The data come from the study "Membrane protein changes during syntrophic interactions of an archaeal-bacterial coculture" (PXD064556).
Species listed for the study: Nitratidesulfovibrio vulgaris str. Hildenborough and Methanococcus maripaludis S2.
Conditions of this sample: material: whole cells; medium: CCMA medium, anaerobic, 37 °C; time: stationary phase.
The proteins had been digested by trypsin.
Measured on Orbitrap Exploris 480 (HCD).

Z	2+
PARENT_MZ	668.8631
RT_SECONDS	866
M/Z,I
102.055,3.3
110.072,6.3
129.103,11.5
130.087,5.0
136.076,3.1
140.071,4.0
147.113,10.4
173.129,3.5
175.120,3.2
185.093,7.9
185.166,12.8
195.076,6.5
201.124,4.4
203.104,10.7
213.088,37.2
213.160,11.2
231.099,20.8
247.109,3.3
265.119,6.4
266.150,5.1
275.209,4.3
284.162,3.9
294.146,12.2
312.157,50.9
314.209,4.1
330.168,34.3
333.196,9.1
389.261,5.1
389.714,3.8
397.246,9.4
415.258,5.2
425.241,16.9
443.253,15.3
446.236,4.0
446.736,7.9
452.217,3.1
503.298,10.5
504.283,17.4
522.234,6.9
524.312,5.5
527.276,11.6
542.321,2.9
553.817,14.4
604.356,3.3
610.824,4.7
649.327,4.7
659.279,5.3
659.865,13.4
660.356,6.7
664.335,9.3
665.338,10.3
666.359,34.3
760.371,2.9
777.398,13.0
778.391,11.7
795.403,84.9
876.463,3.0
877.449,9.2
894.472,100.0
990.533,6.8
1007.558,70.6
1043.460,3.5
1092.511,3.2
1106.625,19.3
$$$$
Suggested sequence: ETVLVEYNNKK
Match probability: 99%
PTMs: none
Chemical formula: C59H97N15O20
Precursor mass error: +6.1 ppm
Cleavages seen: 8 of 10
From protein: Phosphoribosylformylglycinamidine cyclo-ligase (purM, Q6LXU3)
Residues: 335-345
Taxon: Methanococcus maripaludis
Fragment ions: 102.055 a1+ | 129.103 y1-H2O+ | 130.087 y1-NH3+ | 136.076 imm(Y) | 147.113 y1+ | 173.129 int(TV-CO) | 185.166 int(VL-CO) | 201.124 int(TV) | 203.104 a2+ | 213.088 b2-H2O+ | 213.160 int(VL) | 231.099 b2+ | 275.209 y2+ | 312.157 b3-H2O+ | 314.209 int(TVL) | 330.168 b3+ | 415.258 a4+ | 425.241 b4-H2O+ | 443.253 b4+ | 503.298 y4+ | 504.283 y8++ | 524.312 b5-H2O+ | 542.321 b5+ | 553.817 y9++ | 649.327 y5-NH3+ | 666.359 y5+ | 777.398 y6-H2O+ | 795.403 y6+ | 876.463 y7-H2O+ | 877.449 y7-NH3+ | 894.472 y7+ | 990.533 y8-NH3+ | 1007.558 y8+ | 1106.625 y9+